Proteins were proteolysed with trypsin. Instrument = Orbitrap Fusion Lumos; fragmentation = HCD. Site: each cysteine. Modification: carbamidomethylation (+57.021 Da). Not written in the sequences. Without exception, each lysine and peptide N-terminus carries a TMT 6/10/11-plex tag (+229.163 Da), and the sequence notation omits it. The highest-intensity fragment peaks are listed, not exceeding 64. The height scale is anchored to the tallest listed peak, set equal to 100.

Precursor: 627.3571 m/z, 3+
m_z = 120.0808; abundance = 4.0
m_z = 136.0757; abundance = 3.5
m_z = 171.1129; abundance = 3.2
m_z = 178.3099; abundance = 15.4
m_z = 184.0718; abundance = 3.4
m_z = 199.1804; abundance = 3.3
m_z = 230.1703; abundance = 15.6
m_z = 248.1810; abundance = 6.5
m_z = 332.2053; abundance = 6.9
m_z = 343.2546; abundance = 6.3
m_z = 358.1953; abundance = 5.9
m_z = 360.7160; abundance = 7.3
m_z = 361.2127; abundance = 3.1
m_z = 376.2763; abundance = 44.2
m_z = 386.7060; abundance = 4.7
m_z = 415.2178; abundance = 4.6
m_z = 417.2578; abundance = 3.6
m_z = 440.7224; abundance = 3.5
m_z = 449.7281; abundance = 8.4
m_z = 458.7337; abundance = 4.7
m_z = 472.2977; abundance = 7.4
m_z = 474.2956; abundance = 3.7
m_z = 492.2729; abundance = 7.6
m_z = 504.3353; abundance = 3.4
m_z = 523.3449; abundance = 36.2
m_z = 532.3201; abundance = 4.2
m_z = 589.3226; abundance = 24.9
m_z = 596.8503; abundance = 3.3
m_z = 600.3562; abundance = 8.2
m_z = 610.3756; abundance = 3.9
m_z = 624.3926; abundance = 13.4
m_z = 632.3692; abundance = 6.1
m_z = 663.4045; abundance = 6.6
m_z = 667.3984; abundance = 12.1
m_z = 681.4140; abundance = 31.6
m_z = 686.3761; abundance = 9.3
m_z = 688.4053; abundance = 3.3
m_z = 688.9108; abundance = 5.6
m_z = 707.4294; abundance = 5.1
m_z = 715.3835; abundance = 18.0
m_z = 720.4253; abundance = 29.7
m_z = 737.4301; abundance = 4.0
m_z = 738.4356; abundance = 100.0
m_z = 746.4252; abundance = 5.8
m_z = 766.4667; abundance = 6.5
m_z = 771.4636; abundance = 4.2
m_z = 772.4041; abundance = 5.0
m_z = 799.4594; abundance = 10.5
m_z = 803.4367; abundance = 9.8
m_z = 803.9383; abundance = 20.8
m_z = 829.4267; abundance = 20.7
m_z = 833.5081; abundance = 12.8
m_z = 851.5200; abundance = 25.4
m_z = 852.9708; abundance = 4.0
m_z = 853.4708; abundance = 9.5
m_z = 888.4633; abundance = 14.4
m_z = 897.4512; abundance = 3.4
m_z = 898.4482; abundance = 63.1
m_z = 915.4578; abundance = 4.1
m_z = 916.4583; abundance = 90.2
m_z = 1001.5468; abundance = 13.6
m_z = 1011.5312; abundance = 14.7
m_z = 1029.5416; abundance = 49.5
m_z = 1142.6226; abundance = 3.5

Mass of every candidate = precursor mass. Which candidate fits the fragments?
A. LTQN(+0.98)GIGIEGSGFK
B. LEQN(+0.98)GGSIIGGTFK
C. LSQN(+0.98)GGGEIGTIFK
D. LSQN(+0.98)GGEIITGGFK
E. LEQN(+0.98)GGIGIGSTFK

The answer is B.

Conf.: secure
Ion assignments: imm(F) 120.0808; IG internal 171.1129; whole tag 230.1703; y_4-H2O^2 332.2053; b_1 343.2546; y_5-H2O^2 360.7160; y_1 376.2763; y_6-H2O^2 417.2578; b_2 472.2977; y_7-NH3^2 474.2956; y_2 523.3449; b_3 600.3562; y_3 624.3926; y_4-H2O 663.4045; y_4 681.4140; b_4 715.3835; y_5-H2O 720.4253; y_5 738.4356; b_5 772.4041; b_6 829.4267; y_6-H2O 833.5081; y_6 851.5200; a_7 888.4633; b_7-H2O 898.4482; b_7 916.4583; a_8 1001.5468; b_8-H2O 1011.5312; b_8 1029.5416; b_9 1142.6226